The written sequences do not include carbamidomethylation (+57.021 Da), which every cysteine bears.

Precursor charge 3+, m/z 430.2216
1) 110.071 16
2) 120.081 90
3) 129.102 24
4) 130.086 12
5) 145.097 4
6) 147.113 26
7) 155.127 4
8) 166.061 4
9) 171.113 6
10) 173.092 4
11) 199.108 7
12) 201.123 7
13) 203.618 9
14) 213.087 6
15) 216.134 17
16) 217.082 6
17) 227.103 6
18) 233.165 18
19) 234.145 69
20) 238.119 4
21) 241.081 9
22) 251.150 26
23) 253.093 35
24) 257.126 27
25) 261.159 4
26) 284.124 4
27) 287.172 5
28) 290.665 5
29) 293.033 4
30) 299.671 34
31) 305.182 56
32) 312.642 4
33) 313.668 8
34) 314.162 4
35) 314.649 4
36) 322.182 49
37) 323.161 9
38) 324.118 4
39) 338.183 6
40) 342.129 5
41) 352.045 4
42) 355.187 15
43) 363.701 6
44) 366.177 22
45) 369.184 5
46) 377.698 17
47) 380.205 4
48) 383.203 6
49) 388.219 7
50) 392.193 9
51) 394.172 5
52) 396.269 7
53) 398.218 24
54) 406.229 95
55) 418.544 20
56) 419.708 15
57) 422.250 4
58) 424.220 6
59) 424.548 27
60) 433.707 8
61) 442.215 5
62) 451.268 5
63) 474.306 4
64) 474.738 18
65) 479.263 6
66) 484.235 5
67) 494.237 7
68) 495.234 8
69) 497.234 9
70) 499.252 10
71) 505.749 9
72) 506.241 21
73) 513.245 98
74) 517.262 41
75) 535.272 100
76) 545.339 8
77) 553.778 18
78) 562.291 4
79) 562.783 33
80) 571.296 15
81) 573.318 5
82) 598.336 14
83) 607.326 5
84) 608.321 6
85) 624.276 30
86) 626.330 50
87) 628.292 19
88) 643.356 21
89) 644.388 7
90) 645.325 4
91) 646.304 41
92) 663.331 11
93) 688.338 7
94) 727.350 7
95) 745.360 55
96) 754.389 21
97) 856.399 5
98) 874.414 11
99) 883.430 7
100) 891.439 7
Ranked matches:
  FLHDLQETASK (0.99)
Elemental formula: C57H89N15O19
Monoisotopic mass: 1287.6459 Da
Backbone bonds with an ion: 10 of 10
Neutral mass: 1287.643 Da
Fragment matches: 110.071 [Imm-H], 120.081 [Imm-F], 129.102 [y1-H2O], 130.086 [y1-NH3], 145.097 [TA-CO internal], 147.113 [y1], 173.092 [TA internal], 203.618 [y4²⁺], 216.134 [y2-H2O], 233.165 [a2], 234.145 [y2], 251.150 [LH internal], 253.093 [HD internal], 257.126 [b4²⁺], 261.159 [b2], 287.172 [y3-H2O], 305.182 [y3], 313.668 [b5²⁺], 323.161 [y6-H2O²⁺], 366.177 [LHD internal], 369.184 [b6-NH3²⁺], 377.698 [b6²⁺], 380.205 [b3-H2O], 388.219 [y4-H2O], 398.218 [b3], 406.229 [y4], 424.220 [p-H2O³⁺], 424.548 [p-NH3³⁺], 433.707 [b7-NH3²⁺], 442.215 [b7²⁺], 479.263 [LHDL internal], 484.235 [b8-NH3²⁺], 494.237 [HDLQ internal], 495.234 [b4-H2O], 505.749 [y9-H2O²⁺], 506.241 [y9-NH3²⁺], 513.245 [b4], 517.262 [y5-H2O], 535.272 [y5], 562.291 [y10-H2O²⁺], 571.296 [y10²⁺], 598.336 [a5], 608.321 [b5-H2O], 626.330 [b5], 645.325 [y6-H2O], 646.304 [y6-NH3], 663.331 [y6], 754.389 [b6], 874.414 [y8-NH3], 883.430 [b7], 891.439 [y8]

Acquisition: Recorded for this sample: run type: standard. Peptide fragmentation: HCD. Material: synthetic peptides.